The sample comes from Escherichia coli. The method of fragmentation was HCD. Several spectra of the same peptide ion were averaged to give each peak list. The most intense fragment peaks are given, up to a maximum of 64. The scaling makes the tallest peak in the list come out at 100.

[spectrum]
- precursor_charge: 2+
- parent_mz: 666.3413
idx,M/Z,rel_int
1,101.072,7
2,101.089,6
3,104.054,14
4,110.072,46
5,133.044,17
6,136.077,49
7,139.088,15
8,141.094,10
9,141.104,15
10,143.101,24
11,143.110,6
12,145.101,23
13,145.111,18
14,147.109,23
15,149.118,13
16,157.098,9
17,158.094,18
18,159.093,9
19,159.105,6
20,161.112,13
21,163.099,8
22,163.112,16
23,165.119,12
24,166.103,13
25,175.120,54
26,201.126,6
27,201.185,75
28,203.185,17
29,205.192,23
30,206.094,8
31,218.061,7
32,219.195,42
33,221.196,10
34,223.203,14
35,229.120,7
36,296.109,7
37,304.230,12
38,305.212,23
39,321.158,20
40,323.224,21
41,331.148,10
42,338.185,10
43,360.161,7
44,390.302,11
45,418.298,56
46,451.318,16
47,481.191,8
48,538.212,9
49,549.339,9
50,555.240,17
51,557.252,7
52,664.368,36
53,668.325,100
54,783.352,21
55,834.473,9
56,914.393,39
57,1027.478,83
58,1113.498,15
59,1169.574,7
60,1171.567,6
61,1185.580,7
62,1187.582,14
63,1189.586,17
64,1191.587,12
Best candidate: [iTRAQ8plex]-LMDLGC[Carbamidomethyl]YR
Match confidence: 99%
Modified residues: an iTRAQ 8-plex tag on the N-terminus and carbamidomethylation on C6 | Elemental formula: C50[13C]7H94N15[15N]O16S2 | Theoretical neutral mass: 1330.6680 Da | Explained intensity: 43% | Bond coverage: 7 of 7 | Protein match: Small ribosomal subunit protein uS13 (rpsM, P0A7S9) | Protein positions: 80-87 | Taxon: Escherichia coli
Peaks accounted for:
104.054	imm(M)
133.044	imm(C(cam))
136.077	imm(Y)
158.094	y1-NH3
175.120	y1
305.212	tag ion
321.158	y2-NH3
331.148	LGC[Carbamidomethyl] internal
338.185	y2
360.161	MDL internal
390.302	a1
418.298	b1
481.191	y3-NH3
538.212	y4-NH3
549.339	b2
555.240	y4
664.368	b3
668.325	y5
783.352	y6
834.473	b5
914.393	y7